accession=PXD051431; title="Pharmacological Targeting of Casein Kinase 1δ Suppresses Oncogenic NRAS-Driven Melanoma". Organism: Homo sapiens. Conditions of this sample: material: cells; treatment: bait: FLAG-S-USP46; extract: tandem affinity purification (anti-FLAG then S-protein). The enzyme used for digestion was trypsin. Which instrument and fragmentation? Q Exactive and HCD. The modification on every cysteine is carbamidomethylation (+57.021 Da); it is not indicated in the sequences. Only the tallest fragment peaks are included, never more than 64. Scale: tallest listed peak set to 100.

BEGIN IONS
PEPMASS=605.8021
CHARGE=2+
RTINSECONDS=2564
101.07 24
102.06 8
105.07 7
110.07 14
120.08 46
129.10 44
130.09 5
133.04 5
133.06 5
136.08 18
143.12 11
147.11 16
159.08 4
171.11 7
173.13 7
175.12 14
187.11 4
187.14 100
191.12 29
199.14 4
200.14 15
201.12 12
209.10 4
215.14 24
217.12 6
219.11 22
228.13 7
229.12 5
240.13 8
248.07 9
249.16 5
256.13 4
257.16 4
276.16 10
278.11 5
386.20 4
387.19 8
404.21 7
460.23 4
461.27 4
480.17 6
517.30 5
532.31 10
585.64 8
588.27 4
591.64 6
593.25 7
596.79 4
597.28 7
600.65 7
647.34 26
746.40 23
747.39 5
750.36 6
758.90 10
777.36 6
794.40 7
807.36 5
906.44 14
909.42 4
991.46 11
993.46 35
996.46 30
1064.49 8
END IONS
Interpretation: TLSDYNIQKE
How sure: 99%
Other candidates: none close
PTMs: none
Bonds covered: 6 of 9
Neutral mass: 1209.590 Da
Residues the ladder does not order: T1-L2, Y5-N6, K9-E10
Marked peaks: a2 at 187.14 | y8 at 996.46 | b2 at 215.14 | immonium Q at 101.07 | immonium Y at 136.08 | y2 at 276.16 | immonium E at 102.06 | y3-NH3 at 387.19 | prec-NH3++ at 597.28 | y3 at 404.21 | y6 at 794.40 | y6-NH3 at 777.36 | SDYN internal at 480.17 | y4 at 517.30 | y7 at 909.42 | prec-H2O++ at 596.79 | y3-H2O at 386.20